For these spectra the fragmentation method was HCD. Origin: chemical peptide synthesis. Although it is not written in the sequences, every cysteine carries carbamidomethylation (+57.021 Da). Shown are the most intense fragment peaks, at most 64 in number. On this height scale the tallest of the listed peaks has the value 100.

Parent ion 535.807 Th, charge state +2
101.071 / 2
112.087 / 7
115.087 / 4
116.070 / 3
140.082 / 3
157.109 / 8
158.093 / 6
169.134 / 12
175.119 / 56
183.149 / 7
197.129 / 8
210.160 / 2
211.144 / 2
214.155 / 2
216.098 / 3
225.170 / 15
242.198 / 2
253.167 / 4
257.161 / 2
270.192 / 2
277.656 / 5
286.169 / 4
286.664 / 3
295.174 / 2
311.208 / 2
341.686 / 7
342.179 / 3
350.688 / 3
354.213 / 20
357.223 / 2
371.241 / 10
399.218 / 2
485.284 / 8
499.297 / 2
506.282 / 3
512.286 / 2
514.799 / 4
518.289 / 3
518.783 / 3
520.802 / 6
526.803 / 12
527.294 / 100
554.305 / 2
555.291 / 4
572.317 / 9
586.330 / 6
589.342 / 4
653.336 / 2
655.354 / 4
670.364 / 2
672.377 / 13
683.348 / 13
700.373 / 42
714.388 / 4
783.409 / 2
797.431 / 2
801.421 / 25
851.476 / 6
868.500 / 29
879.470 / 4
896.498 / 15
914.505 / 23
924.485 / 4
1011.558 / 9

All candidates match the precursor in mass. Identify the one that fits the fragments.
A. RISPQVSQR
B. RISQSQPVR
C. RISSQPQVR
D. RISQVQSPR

Result: B, RISQSQPVR. The b and y ions that match come to 7 for A, 17 for B, 12 for C and 9 for D.

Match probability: 99%
Matched peaks:
101.071 → imm(Q)
112.087 → imm(R-NH3)
157.109 → y1-H2O
158.093 → y1-NH3
169.134 → internal-PV-CO
175.119 → y1
197.129 → internal-PV
216.098 → internal-SQ
242.198 → a2
253.167 → b2-NH3
257.161 → y2-NH3
270.192 → b2
277.656 → b5-H2O^2+
286.664 → b5^2+
341.686 → b6-H2O^2+
342.179 → b6-NH3^2+
350.688 → b6^2+
354.213 → y3-NH3
357.223 → b3
371.241 → y3
399.218 → b7^2+
485.284 → b4
499.297 → y4
526.803 → p-H2O^2+
527.294 → p-NH3^2+
554.305 → b5-H2O
555.291 → b5-NH3
572.317 → b5
586.330 → y5
672.377 → a6
683.348 → b6-NH3
700.373 → b6
714.388 → y6
783.409 → y7-H2O
797.431 → b7
801.421 → y7
868.500 → a8
879.470 → b8-NH3
896.498 → b8
914.505 → y8